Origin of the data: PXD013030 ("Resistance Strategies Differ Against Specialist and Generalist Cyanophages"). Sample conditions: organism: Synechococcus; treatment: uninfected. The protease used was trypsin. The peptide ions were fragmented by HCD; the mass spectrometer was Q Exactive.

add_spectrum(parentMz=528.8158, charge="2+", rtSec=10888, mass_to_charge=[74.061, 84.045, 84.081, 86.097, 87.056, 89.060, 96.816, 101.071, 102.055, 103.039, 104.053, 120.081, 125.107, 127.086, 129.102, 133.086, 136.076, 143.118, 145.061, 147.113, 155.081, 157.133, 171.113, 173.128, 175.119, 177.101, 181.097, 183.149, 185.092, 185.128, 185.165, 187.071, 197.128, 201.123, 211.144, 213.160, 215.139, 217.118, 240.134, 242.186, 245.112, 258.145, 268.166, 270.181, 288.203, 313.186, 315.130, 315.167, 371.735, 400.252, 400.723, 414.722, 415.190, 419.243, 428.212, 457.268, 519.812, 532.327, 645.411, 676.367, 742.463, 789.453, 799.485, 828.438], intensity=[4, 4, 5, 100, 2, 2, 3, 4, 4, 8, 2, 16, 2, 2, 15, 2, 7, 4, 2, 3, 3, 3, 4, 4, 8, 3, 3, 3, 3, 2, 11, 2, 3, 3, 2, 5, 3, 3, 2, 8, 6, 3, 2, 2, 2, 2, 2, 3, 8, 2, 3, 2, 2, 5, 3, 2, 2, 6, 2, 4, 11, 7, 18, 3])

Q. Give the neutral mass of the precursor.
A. 1055.617 Da, found by subtracting 1.00728 from the m/z and multiplying the difference by 2.

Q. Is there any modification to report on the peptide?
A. No, nothing to report.

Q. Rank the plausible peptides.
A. SGLGPLLMIR
Confidence in the match: 99%

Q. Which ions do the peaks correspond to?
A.
175.119: y1
288.203: y2
419.243: y3
532.327: y4
645.411: y5
742.463: y6
371.735: y6^2
799.485: y7
145.061: b2
258.145: b3
315.167: b4
240.134: b3-18
519.812: precursor-18^2
127.086: internal GP-28
143.118: internal GL-28
155.081: internal GP
171.113: internal GL
183.149: internal PL-28
211.144: internal PL
268.166: internal LGP
86.097: imm L/I
104.053: imm M

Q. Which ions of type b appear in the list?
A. b2, b3 and b4.

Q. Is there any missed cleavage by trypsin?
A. No site was missed.

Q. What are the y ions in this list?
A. y1, y2, y3, y4, y5, y6 and y7.

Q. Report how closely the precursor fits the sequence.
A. Theoretical m/z = 528.8153, thus error = +0.9 ppm.